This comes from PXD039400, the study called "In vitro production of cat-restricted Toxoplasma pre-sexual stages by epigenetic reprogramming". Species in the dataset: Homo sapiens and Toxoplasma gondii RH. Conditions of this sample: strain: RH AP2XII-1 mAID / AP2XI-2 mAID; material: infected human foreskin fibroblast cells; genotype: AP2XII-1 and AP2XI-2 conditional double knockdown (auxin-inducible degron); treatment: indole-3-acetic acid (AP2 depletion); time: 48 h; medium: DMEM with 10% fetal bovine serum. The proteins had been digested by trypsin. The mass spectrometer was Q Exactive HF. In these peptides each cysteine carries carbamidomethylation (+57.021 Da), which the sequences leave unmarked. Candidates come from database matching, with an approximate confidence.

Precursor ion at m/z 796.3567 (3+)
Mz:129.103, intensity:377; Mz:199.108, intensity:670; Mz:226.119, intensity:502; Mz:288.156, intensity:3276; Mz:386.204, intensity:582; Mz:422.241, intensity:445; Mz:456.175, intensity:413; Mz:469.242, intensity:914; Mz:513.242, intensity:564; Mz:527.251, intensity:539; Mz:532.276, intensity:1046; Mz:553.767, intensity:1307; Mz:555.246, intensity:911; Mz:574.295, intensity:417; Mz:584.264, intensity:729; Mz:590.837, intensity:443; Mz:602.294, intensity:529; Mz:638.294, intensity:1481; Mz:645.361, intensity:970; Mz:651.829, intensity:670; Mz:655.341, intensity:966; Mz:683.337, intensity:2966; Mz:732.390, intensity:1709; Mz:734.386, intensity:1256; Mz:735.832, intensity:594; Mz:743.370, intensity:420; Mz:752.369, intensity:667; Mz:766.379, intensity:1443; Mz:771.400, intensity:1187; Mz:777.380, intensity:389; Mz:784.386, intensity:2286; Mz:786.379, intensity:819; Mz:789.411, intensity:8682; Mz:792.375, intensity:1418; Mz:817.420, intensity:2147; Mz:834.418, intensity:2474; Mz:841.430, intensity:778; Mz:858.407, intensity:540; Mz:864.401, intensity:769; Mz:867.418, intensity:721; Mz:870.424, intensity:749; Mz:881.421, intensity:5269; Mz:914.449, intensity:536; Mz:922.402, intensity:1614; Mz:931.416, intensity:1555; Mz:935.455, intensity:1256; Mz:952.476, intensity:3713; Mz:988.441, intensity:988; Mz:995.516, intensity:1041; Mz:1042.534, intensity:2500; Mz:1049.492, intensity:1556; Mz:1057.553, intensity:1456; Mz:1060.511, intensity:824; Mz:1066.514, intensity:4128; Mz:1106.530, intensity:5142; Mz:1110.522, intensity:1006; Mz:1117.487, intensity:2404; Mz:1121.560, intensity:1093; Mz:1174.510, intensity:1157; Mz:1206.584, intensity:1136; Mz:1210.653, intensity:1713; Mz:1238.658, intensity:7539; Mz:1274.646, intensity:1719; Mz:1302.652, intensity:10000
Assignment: KPGDDAVTM(ox)GEGM(ox)NYGSLEQQK
Confidence in the match: 99%
Also possible: none in contention
Modifications: oxidation on M9 and oxidation on M13 | Chemical formula: C97H155N27O39S2 | Theoretical neutral mass: 2386.0417 Da | Error: +2.8 ppm | Explained intensity: 39% | Bonds covered: 13 of 21 | Observed mass: 2386.048 Da | Order not fixed by the main ion series: K1-A6, E19-K22
Peaks accounted for: y4 = 532.28; y5 = 645.36; y6 = 732.39; y7 = 789.41; y8 = 952.48; y9 = 1066.51; b6 = 584.26; b7 = 683.34; b8 = 784.39; b9 = 931.42; b10 = 988.44; b11 = 1117.49; b12 = 1174.51; y1-H2O = 129.10; y3-NH3 = 386.20; y7-H2O = 771.40; y8-NH3 = 935.46; y9-NH3 = 1049.49; y11-CH4SO = 1206.58; b8-H2O = 766.38; b9-CH4SO = 867.42; a7 = 655.34; int. PGDDA = 456.18; int. PGDDAV = 555.25